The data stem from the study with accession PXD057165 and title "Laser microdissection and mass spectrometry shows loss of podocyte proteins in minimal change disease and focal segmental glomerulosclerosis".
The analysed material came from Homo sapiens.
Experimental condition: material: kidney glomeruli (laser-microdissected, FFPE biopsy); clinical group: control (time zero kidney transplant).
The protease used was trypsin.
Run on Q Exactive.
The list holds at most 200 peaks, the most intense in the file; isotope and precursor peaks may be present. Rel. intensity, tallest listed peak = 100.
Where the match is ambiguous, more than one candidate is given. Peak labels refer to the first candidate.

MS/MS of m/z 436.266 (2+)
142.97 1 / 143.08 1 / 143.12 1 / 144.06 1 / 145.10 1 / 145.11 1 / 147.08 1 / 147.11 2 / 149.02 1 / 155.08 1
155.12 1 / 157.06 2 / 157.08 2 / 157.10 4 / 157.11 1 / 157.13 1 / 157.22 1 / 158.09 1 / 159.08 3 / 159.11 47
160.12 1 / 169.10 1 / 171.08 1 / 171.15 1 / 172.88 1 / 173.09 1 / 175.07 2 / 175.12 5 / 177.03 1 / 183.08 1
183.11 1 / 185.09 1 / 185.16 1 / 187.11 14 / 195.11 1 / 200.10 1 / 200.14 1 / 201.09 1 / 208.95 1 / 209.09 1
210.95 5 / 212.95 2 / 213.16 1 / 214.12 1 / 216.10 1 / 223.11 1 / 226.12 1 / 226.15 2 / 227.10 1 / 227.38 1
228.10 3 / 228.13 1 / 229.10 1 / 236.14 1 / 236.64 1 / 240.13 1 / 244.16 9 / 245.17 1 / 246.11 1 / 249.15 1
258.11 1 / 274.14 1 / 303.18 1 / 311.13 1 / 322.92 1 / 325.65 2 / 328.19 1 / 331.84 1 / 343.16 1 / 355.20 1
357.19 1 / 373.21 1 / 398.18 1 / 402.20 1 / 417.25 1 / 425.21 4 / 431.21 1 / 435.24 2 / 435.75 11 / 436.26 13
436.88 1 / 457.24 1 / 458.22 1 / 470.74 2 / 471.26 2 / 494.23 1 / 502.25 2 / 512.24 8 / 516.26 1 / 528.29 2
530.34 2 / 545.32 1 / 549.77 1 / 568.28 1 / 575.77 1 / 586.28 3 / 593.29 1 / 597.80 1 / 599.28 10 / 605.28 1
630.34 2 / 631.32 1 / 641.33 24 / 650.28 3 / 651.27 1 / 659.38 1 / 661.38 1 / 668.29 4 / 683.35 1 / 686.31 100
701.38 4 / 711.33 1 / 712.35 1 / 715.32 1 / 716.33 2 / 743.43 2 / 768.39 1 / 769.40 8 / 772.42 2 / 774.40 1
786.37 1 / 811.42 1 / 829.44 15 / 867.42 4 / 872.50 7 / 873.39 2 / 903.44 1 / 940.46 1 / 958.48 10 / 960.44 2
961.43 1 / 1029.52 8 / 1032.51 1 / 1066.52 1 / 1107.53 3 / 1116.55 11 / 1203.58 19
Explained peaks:
244.16 → y2
147.11 → y1
630.34 → y5
502.25 → y4
743.43 → y6
226.15 → y2-H2O
355.20 → y3-H2O
245.17 → y2 13C
373.21 → y3
Peptide call: KIKEEPK, high
Mods: none; Cleavages seen: 6 of 6; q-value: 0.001; Neutral mass: 870.517 Da; Order not fixed by the main ion series: none